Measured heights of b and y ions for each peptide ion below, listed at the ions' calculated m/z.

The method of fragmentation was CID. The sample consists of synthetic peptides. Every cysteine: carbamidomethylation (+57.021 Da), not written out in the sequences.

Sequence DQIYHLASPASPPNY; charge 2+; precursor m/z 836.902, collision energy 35
393.177 6 y3
490.230 98 y4
520.240 1 b4
577.262 13 y5
657.299 2 b5
658.817 1 y12(2+)
689.344 2 b13(2+)
715.359 2 y13(2+)
745.352 57 y7
746.365 25 b14(2+)
770.383 6 b6
779.388 2 y14(2+)
841.420 2 b7
903.421 1 y9
928.452 56 b8
1096.542 18 b10
1153.564 2 y11
1183.574 100 b11
1280.627 1 b12
1316.627 2 y12

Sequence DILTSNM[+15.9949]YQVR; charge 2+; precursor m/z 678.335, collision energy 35
229.118 12 b2
274.187 12 y2
342.202 20 b3
356.676 3 y5(2+)
402.246 12 y3
413.697 2 y6(2+)
443.250 22 b4
457.213 5 y7(2+)
507.737 14 y8(2+)
530.282 8 b5
564.279 100 y9(2+)
565.309 29 y4
620.821 8 y10(2+)
644.325 14 b6
712.345 9 y5
791.360 11 b7
826.388 22 y6
913.420 48 y7
954.424 6 b8
1014.467 63 y8
1082.482 6 b9
1127.551 5 y9
1181.551 12 b10

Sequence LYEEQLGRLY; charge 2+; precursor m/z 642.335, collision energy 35
182.081 2 y1
277.155 19 b2
295.165 33 y2
406.197 9 b3
439.740 2 y7(2+)
451.266 20 y3
495.256 73 b8(2+)
504.261 5 y8(2+)
508.288 94 y4
535.240 11 b4
551.798 100 b9(2+)
585.793 7 y9(2+)
621.372 36 y5
663.298 12 b5
749.430 24 y6
776.383 34 b6
833.404 9 b7
878.473 26 y7
989.505 73 b8
1007.516 44 y8
1102.589 27 b9
1170.579 3 y9

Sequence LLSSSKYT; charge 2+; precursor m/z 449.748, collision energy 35
227.175 36 b2
283.129 2 y2
314.207 4 b3
390.219 5 b7(2+)
393.206 1 y7(2+)
411.224 1 y3
498.256 4 y4
585.288 7 y5
616.366 3 b6
672.320 100 y6
779.430 9 b7
785.404 2 y7

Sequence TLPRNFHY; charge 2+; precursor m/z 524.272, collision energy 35
182.081 4 y1
215.139 8 b2
319.140 5 y2
368.680 1 y5(2+)
417.206 100 y6(2+)
433.735 55 b7(2+)
466.208 2 y3
468.293 1 b4
473.748 3 y7(2+)
580.251 2 y4
582.336 1 b5
729.404 13 b6
736.353 1 y5
833.405 56 y6
866.463 7 b7

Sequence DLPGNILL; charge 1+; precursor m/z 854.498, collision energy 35
497.235 2 b5
610.320 25 b6
626.387 100 y6
723.404 19 b7

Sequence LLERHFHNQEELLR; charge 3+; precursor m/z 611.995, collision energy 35
175.119 4 y1
201.147 6 y3(2+)
227.175 7 b2
256.663 2 b4(2+)
265.668 1 y4(2+)
288.203 4 y2
325.193 4 b5(2+)
330.190 7 y5(2+)
356.218 5 b3
394.219 4 y6(2+)
398.727 10 b6(2+)
401.287 25 y3
451.241 6 y7(2+)
467.256 57 b7(2+)
512.319 14 b4
519.770 86 y8(2+)
524.278 70 b8(2+)
530.330 43 y4
588.307 51 b9(2+)
593.304 81 y9(2+)
649.378 35 b5
652.828 39 b10(2+)
659.372 47 y5
661.834 20 y10(2+)
717.350 22 b11(2+)
739.884 19 y11(2+)
773.892 40 b12(2+)
787.431 47 y6
796.446 80 b6
804.406 100 y12(2+)
830.434 23 b13(2+)
860.948 31 y13(2+)
901.474 81 y7
933.505 41 b7
1038.533 12 y8
1047.548 2 b8
1185.601 1 y9

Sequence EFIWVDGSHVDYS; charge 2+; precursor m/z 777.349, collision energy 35
269.113 10 y2
277.118 10 b2
384.140 3 y3
390.202 10 b3
483.209 3 y4
489.712 1 y9(2+)
576.282 12 b4
582.751 11 y10(2+)
585.783 2 b10(2+)
620.267 7 y5
639.293 10 y11(2+)
643.296 18 b11(2+)
675.350 29 b5
707.299 7 y6
712.828 4 y12(2+)
724.828 100 b12(2+)
764.321 14 y7
790.377 3 b6
847.398 1 b7
879.348 62 y8
934.430 3 b8
978.416 45 y9
1071.489 9 b9
1164.496 62 y10
1170.558 16 b10
1277.580 12 y11
1285.585 40 b11

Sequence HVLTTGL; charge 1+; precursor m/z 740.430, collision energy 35
237.135 50 b2
290.171 24 y3
350.219 51 b3
391.219 7 y4
451.266 42 b4
504.303 70 y5
552.314 75 b5
603.371 13 y6
609.336 100 b6

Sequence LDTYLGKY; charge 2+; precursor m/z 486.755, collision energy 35
182.081 76 y1
229.118 40 b2
310.176 16 y2
322.176 5 y5(2+)
330.166 20 b3
367.198 55 y3
372.700 21 y6(2+)
396.219 26 b7(2+)
430.213 11 y7(2+)
480.282 44 y4
493.229 6 b4
606.313 29 b5
643.345 29 y5
663.335 14 b6
744.393 88 y6
791.430 100 b7
859.420 8 y7

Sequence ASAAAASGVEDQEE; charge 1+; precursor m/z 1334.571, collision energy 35
520.189 3 y4
587.278 5 b8
649.231 6 y5
686.347 29 b9
748.300 8 y6
805.321 28 y7
815.389 26 b10
892.353 60 y8
930.416 24 b11
963.390 37 y9
1034.427 30 y10
1058.475 41 b12
1105.464 22 y11
1176.501 15 y12
1187.517 100 b13

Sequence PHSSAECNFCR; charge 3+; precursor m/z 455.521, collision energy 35
175.119 10 y1
235.119 6 b2
240.614 3 b5(2+)
241.613 9 y3(2+)
298.634 11 y4(2+)
305.135 39 b6(2+)
322.151 4 b3
335.150 45 y2
378.649 51 y5(2+)
385.150 100 b7(2+)
409.183 5 b4
442.172 59 b8(2+)
443.171 54 y6(2+)
480.220 25 b5
482.218 63 y3
515.706 41 b9(2+)
522.205 3 y8(2+)
565.721 3 y9(2+)
596.261 93 y4
609.263 42 b6
756.292 16 y5
769.293 8 b7
883.336 4 b8

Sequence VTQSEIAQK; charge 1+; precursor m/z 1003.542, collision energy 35
329.182 12 b3
346.208 57 y3
416.214 7 b4
459.293 100 y4
545.257 40 b5
588.335 29 y5
658.341 67 b6
675.367 77 y6
729.378 64 b7
803.426 38 y7
857.436 50 b8
904.473 23 y8